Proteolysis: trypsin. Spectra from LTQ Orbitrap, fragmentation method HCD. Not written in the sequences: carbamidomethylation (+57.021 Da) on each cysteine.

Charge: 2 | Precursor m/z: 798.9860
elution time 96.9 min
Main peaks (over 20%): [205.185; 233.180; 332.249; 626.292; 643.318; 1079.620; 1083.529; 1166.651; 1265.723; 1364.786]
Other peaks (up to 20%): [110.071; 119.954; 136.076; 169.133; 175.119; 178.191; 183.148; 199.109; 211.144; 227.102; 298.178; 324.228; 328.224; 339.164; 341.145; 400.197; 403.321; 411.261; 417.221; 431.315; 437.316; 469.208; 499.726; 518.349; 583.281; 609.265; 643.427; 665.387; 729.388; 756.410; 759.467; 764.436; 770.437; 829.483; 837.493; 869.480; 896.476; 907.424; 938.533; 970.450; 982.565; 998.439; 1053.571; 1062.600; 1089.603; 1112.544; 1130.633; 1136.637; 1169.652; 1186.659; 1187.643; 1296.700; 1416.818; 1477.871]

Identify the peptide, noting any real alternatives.
(me2+4)-SIVVSPILIPENQR (0.90)

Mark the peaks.
175.119 (y1), 417.221 (y3), 643.318 (y5), 756.410 (y6), 869.480 (y7), 982.565 (y8), 1079.620 (y9), 1166.651 (y10), 1265.723 (y11), 1364.786 (y12), 1477.871 (y13), 233.180 (b2), 332.249 (b3), 431.315 (b4), 518.349 (b5), 400.197 (y3-NH3), 626.292 (y5-NH3), 1062.600 (y9-NH3), 205.185 (a2), 403.321 (a4), 183.148 (int PI-CO), 199.109 (int PE-CO), 211.144 (int PI), 227.102 (int PE), 298.178 (int SPI), 324.228 (int PIL), 341.145 (int PEN), 411.261 (int SPIL)

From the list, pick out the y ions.
y1, y3, y5, y6, y7, y8, y9, y10, y11, y12 and y13.

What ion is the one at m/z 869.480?
The annotation at m/z 869.480 is y7, which stands for the last 7 residues (LIPENQR), charge 1+.

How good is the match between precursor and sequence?
The computed m/z is 798.9847; the error is therefore +1.6 ppm.